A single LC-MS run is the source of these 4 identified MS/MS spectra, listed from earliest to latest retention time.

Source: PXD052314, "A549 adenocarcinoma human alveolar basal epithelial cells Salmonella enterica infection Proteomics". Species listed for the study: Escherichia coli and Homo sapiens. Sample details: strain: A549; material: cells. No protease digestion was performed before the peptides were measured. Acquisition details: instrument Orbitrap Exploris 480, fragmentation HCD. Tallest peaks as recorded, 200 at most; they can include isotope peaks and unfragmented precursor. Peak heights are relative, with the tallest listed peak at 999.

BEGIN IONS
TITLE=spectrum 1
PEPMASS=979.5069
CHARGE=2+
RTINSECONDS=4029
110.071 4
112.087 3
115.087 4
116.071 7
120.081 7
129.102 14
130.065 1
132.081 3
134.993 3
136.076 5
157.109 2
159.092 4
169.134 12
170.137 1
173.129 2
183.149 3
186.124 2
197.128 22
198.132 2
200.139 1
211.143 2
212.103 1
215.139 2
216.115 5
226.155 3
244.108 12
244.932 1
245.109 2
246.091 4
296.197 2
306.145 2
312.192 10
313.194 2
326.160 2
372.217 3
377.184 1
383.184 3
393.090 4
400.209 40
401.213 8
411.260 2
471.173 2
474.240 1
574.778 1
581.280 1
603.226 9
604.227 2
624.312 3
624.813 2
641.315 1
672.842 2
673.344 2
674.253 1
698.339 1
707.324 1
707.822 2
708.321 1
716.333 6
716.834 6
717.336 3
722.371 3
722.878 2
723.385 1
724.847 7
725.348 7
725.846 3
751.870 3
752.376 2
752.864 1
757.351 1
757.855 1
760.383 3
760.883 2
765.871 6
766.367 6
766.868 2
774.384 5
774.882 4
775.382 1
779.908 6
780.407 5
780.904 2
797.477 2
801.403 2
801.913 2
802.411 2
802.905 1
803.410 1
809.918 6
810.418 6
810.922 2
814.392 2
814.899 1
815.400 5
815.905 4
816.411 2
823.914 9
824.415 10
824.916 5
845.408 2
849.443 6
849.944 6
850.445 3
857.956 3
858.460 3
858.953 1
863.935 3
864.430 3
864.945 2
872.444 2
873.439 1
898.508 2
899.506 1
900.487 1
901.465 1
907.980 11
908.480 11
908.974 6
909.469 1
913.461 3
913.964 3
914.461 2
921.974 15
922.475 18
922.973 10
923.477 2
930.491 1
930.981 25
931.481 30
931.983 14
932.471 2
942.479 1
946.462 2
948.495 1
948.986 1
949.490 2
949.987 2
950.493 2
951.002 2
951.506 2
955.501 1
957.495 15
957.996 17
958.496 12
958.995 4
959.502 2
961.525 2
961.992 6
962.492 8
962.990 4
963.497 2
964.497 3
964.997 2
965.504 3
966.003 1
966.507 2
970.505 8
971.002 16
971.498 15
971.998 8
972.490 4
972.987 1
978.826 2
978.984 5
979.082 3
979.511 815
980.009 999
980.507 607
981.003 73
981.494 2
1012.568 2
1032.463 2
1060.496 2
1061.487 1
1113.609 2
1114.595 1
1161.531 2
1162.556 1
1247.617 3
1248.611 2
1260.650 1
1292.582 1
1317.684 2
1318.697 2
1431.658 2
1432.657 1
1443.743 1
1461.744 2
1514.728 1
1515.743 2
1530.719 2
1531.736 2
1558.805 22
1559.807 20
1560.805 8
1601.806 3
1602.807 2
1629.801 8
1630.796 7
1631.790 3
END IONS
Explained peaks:
* 112.087 = imm. R-NH3
* 116.071 = y1
* 120.081 = imm. F
* 159.092 = imm. W
* 197.128 = y2-H2O
* 198.132 = y2-H2O iso1
* 215.139 = y2
* 216.115 = a2
* 244.108 = b2
* 245.109 = b2 iso1
* 296.197 = internal-VVP
* 306.145 = internal-GFT
* 312.192 = y3
* 313.194 = y3 iso1
* 372.217 = a3
* 383.184 = b3-NH3
* 400.209 = b3
* 401.213 = b3 iso1
* 411.260 = y4
* 581.280 = b11 2+
* 641.315 = b6
* 698.339 = b7
* 716.333 = b13-NH3 2+
* 716.834 = b13-NH3 2+ iso1
* 717.336 = b13-NH3 2+ iso2
* 722.371 = y14-H2O 2+
* 722.878 = y14-H2O 2+ iso1
* 723.385 = y14-H2O 2+ iso2
* 724.847 = b13 2+
* 725.348 = b13 2+ iso1
* 725.846 = b13 2+ iso2
* 765.871 = b14-NH3 2+
* 766.367 = b14-NH3 2+ iso1
* 766.868 = b14-NH3 2+ iso2
* 774.384 = b14 2+
* 774.882 = b14 2+ iso1
* 775.382 = b14 2+ iso2
* 779.908 = y15 2+
* 780.407 = y15 2+ iso1
* 780.904 = y15 2+ iso2
* 797.477 = y7
* 815.400 = b15-NH3 2+
* 815.905 = b15-NH3 2+ iso1
* 816.411 = b15-NH3 2+ iso2
* 823.914 = b15 2+
* 824.415 = b15 2+ iso1
* 824.916 = b15 2+ iso2
* 845.408 = b8
* 849.443 = y16-NH3 2+
* 849.944 = y16-NH3 2+ iso1
* 850.445 = y16-NH3 2+ iso2
* 857.956 = y16 2+
* 858.460 = y16 2+ iso1
* 863.935 = b16-NH3 2+
* 864.430 = b16-NH3 2+ iso1
* 872.444 = b16 2+
* 913.461 = b17-NH3 2+
* 913.964 = b17-NH3 2+ iso1
* 914.461 = b17-NH3 2+ iso2
* 921.974 = b17 2+
* 922.475 = b17 2+ iso1
* 922.973 = b17 2+ iso2
* 923.477 = b17 2+ iso3
* 942.479 = y17-NH3 2+
* 946.462 = b9
* 970.505 = p-H2O 2+
* 971.002 = p-NH3 2+
* 971.498 = p-NH3 2+ iso1
* 971.998 = p-NH3 2+ iso2
* 979.511 = p 2+
* 980.009 = p 2+ iso1
* 980.507 = p 2+ iso2
* 981.003 = p 2+ iso3
* 1012.568 = y9
* 1060.496 = b10
* 1113.609 = y10
* 1292.582 = b12
* 1431.658 = b13-NH3
* 1432.657 = b13-NH3 iso1
* 1443.743 = y14-H2O
* 1461.744 = y14
* 1530.719 = b14-NH3
* 1558.805 = y15
* 1559.807 = y15 iso1
* 1560.805 = y15 iso2
* 1629.801 = b15-NH3
* 1630.796 = b15-NH3 iso1
* 1631.790 = b15-NH3 iso2
Best candidate: GWRPGSGFTNTMRVVPVP 99%
Modifications: none | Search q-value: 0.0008 | Neutral mass: 1956.999 Da | Residues whose order the peaks leave open: G1-W2, G5-S6

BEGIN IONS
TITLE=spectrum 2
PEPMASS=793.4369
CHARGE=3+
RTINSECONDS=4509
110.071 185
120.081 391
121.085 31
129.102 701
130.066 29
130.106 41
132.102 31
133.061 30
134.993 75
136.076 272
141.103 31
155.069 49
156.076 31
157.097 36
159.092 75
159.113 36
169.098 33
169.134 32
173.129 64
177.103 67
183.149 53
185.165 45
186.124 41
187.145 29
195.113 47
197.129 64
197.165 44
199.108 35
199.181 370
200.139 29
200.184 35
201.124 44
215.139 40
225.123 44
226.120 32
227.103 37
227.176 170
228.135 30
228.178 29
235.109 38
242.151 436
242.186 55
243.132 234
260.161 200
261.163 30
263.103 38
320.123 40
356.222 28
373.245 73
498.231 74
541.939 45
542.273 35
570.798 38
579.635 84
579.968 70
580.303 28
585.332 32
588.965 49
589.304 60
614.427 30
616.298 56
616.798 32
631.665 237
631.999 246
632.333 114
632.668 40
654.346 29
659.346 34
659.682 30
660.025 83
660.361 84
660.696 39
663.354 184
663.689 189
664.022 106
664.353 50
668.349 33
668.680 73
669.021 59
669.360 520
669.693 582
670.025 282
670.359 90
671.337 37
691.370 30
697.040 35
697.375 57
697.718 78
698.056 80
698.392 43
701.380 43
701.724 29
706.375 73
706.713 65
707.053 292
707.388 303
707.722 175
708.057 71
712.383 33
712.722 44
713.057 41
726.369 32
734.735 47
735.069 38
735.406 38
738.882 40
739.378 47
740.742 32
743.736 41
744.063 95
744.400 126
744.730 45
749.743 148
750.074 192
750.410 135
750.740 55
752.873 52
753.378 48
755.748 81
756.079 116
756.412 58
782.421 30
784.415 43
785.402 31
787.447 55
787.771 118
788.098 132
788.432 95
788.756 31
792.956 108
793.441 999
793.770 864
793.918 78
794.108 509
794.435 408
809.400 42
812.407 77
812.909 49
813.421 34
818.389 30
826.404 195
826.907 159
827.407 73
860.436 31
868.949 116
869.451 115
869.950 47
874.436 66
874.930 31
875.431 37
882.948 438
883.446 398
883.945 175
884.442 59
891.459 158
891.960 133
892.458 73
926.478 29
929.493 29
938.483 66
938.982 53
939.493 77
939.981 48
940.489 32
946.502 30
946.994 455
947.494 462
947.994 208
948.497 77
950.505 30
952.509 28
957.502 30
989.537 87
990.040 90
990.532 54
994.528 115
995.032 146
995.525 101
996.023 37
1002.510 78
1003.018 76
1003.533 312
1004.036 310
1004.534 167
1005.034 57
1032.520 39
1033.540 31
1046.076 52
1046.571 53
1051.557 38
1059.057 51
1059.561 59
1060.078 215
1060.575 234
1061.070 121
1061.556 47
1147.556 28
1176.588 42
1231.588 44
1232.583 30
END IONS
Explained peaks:
* 120.081 = imm. F
* 121.085 = imm. F iso1
* 132.102 = y1
* 136.076 = imm. Y
* 159.092 = imm. W
* 242.151 = y2-H2O
* 243.132 = y2-NH3
* 260.161 = y2
* 261.163 = y2 iso1
* 356.222 = y3-NH3
* 373.245 = y3
* 498.231 = b4
* 570.798 = b9 2+
* 614.427 = y5
* 671.337 = b11 2+
* 752.873 = b12 2+
* 753.378 = b12 2+ iso1
* 793.441 = p 3+
* 793.770 = p 3+ iso1
* 794.108 = p 3+ iso2
* 794.435 = p 3+ iso3
* 874.436 = b14-NH3 2+
* 882.948 = b14 2+
* 883.446 = b14 2+ iso1
* 883.945 = b14 2+ iso2
* 884.442 = b14 2+ iso3
* 938.483 = b15-NH3 2+
* 938.982 = b15-NH3 2+ iso1
* 946.994 = b15 2+
* 947.494 = b15 2+ iso1
* 947.994 = b15 2+ iso2
* 948.497 = b15 2+ iso3
* 994.528 = b16-H2O 2+
* 995.032 = b16-H2O 2+ iso1
* 1003.533 = b16 2+
* 1004.036 = b16 2+ iso1
* 1004.534 = b16 2+ iso2
* 1005.034 = b16 2+ iso3
* 1051.557 = b17-NH3 2+
* 1060.078 = b17 2+
* 1060.575 = b17 2+ iso1
* 1061.070 = b17 2+ iso2
Best candidate: PREDRATWKSNYFLKIIQL 99%
Modifications: none | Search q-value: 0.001 | Neutral mass: 2377.289 Da | Residues whose order the peaks leave open: P1-D4, R5-K9, S10-N11, F13-L14

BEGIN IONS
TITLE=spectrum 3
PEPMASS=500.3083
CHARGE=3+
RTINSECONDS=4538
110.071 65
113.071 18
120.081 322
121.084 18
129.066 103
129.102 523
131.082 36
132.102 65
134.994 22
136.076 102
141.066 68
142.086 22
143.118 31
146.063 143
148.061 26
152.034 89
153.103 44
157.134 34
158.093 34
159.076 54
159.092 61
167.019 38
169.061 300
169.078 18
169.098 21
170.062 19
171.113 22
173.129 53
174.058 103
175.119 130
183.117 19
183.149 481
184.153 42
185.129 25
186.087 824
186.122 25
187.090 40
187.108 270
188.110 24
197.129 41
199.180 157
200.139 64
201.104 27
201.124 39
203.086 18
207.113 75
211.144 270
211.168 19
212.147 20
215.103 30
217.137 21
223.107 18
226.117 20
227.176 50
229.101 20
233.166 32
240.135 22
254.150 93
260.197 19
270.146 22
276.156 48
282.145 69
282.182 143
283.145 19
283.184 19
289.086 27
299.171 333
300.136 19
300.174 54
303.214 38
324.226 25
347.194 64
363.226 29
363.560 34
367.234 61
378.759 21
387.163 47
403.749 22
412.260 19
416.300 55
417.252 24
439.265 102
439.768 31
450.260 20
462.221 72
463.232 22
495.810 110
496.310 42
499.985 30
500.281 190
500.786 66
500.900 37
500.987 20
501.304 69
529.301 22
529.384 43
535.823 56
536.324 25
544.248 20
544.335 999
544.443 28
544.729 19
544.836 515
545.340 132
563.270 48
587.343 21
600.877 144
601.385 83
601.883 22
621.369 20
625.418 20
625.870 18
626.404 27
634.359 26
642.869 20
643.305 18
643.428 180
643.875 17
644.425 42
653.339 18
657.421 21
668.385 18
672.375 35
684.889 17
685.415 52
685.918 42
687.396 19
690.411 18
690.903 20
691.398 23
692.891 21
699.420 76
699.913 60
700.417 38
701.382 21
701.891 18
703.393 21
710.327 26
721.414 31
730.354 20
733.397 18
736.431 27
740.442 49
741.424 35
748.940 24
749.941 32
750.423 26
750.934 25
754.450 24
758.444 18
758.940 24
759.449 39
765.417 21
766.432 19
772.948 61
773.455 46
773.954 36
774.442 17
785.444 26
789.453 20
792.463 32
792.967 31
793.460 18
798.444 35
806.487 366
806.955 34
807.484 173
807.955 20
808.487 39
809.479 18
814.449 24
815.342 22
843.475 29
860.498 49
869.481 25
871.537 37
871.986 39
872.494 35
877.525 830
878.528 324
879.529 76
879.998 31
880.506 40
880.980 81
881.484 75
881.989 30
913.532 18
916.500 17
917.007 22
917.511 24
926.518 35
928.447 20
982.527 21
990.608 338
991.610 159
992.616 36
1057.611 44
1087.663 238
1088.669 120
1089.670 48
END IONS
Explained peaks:
* 136.076 = imm. Y
* 157.134 = internal-LA-CO
* 158.093 = a2
* 169.061 = b2-NH3
* 170.062 = b2-NH3 iso1
* 175.119 = y1
* 183.149 = internal-LP-CO
* 184.153 = internal-LP-CO iso1
* 185.129 = internal-LA
* 186.087 = b2
* 187.090 = b2 iso1
* 199.180 = internal-LL-CO
* 200.139 = y3-NH3 2+
* 211.144 = internal-LP
* 212.147 = internal-LP iso1
* 227.176 = internal-LL
* 282.145 = b3-NH3
* 282.182 = internal-PLA
* 283.145 = b3-NH3 iso1
* 283.184 = internal-PLA iso1
* 299.171 = b3
* 300.174 = b3 iso1
* 303.214 = y2
* 324.226 = internal-LLP
* 403.749 = y6 2+
* 412.260 = b4
* 416.300 = y3
* 439.265 = y7 2+
* 439.768 = y7 2+ iso1
* 495.810 = y8 2+
* 496.310 = y8 2+ iso1
* 529.384 = y4
* 535.823 = y9-NH3 2+
* 536.324 = y9-NH3 2+ iso1
* 544.335 = y9 2+
* 544.836 = y9 2+ iso1
* 545.340 = y9 2+ iso2
* 600.877 = y10 2+
* 601.385 = y10 2+ iso1
* 601.883 = y10 2+ iso2
* 626.404 = y5-NH3
* 643.428 = y5
* 657.421 = y11 2+
* 672.375 = internal-PLAYNL
* 806.487 = y6
* 807.484 = y6 iso1
* 808.487 = y6 iso2
* 860.498 = y7-NH3
* 877.525 = y7
* 878.528 = y7 iso1
* 879.529 = y7 iso2
* 990.608 = y8
* 991.610 = y8 iso1
* 992.616 = y8 iso2
* 1087.663 = y9
* 1088.669 = y9 iso1
* 1089.670 = y9 iso2
Best candidate: GQLLPLAYNLLKR 99%
Modifications: none | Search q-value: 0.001 | Neutral mass: 1497.903 Da | Residues whose order the peaks leave open: G1-Q2

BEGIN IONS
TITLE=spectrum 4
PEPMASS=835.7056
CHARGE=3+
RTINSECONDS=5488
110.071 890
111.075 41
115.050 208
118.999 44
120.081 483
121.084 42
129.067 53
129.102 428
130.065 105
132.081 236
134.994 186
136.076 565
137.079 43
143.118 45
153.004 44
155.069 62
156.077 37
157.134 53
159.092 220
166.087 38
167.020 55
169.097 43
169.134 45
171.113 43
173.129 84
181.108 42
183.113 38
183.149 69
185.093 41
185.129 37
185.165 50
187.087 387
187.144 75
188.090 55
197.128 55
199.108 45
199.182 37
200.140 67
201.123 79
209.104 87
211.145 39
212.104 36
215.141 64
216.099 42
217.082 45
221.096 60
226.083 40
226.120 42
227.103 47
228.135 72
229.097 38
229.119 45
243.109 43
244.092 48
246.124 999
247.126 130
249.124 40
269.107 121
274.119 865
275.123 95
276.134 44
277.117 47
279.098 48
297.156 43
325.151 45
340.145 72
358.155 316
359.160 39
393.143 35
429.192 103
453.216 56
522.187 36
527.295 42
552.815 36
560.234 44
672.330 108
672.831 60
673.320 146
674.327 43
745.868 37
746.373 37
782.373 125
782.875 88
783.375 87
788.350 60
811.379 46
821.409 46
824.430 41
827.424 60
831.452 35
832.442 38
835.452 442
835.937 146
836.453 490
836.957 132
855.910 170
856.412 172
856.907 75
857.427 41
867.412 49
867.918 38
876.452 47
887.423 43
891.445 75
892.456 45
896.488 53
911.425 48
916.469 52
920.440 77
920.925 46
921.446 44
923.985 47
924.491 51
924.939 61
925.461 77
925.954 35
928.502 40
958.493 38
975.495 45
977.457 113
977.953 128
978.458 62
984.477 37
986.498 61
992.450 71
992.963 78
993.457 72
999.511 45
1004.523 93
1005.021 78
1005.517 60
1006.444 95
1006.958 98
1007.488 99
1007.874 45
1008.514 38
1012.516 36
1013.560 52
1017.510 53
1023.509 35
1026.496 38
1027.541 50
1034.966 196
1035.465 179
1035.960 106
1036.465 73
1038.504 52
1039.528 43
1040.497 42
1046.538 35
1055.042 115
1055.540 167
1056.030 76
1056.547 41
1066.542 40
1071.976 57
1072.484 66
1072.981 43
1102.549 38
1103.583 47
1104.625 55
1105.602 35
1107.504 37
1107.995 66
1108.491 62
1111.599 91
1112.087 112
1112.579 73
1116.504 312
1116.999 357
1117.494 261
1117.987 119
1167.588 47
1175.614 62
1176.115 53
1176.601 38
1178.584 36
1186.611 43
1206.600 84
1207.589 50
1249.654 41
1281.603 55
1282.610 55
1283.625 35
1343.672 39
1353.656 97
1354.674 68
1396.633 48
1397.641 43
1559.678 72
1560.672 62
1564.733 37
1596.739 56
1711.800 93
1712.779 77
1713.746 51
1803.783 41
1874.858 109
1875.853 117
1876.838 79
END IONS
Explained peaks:
* 110.071 = imm. H
* 111.075 = imm. H iso1
* 120.081 = imm. F
* 121.084 = imm. F iso1
* 136.076 = imm. Y
* 137.079 = imm. Y iso1
* 159.092 = imm. W
* 181.108 = internal-AH-CO
* 201.123 = internal-DL-CO
* 209.104 = internal-AH
* 216.099 = internal-NE-CO
* 221.096 = y2
* 226.083 = internal-NE-H2O
* 229.119 = internal-DL
* 244.092 = internal-NE
* 246.124 = a2
* 247.126 = a2 iso1
* 249.124 = internal-EF-CO
* 269.107 = internal-HM
* 274.119 = b2
* 275.123 = b2 iso1
* 277.117 = internal-EF
* 279.098 = internal-YD
* 340.145 = y3-H2O
* 358.155 = y3
* 359.160 = y3 iso1
* 393.143 = internal-YDN
* 429.192 = y4
* 522.187 = internal-YDNE
* 560.234 = y5
* 672.330 = y12 2+
* 672.831 = y12 2+ iso1
* 673.320 = y6
* 674.327 = y6 iso1
* 782.373 = y14 2+
* 782.875 = y14 2+ iso1
* 783.375 = y14 2+ iso2
* 788.350 = y7
* 855.910 = y15 2+
* 856.412 = y15 2+ iso1
* 856.907 = y15 2+ iso2
* 887.423 = y8
* 911.425 = y16-H2O 2+
* 920.440 = y16 2+
* 977.457 = y17 2+
* 977.953 = y17 2+ iso1
* 978.458 = y17 2+ iso2
* 986.498 = y9
* 1034.966 = y18 2+
* 1035.465 = y18 2+ iso1
* 1035.960 = y18 2+ iso2
* 1036.465 = y18 2+ iso3
* 1107.504 = y19-H2O 2+
* 1107.995 = y19-NH3 2+
* 1108.491 = y19-NH3 2+ iso1
* 1116.504 = y19 2+
* 1116.999 = y19 2+ iso1
* 1117.494 = y19 2+ iso2
* 1117.987 = y19 2+ iso3
* 1343.672 = y12
Best candidate: SWYDNEFGYSNRVVDLMAHMA 99%
Modifications: none | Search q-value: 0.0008 | Neutral mass: 2504.095 Da | Residues whose order the peaks leave open: S1-W2, G8-Y9, S10-R12, M20-A21